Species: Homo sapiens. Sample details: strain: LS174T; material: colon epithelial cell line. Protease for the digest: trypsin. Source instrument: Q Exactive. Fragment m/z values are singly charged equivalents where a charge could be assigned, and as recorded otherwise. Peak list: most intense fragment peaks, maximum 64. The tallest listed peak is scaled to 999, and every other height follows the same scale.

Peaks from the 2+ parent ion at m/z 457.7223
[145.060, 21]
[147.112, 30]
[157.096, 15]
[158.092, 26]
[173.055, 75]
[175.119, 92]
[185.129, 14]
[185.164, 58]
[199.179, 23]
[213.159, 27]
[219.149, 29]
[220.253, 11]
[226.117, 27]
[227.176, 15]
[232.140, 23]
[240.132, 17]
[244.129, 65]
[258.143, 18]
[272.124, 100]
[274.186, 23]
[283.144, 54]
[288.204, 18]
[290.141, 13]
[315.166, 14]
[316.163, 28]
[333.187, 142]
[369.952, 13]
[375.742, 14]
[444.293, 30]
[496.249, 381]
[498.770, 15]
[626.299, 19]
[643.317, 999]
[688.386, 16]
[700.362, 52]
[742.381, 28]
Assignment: DGVFYTGR
Posterior probability: 0.99
Competing matches: n/a
Chemical formula: C41H59N11O13
Bonds covered: 6 of 7
From protein: Serine/threonine-protein kinase/endoribonuclease IRE2 (ERN2, Q76MJ5)
Position in protein: 121-128
Taxon: Homo sapiens
Explained peaks: 145.060 (a2) | 157.096 (internal-GV) | 158.092 (y1-NH3) | 173.055 (b2) | 175.119 (y1) | 232.140 (y2) | 244.129 (a3) | 272.124 (b3) | 316.163 (y3-NH3) | 333.187 (y3) | 496.249 (y4) | 643.317 (y5) | 742.381 (y6)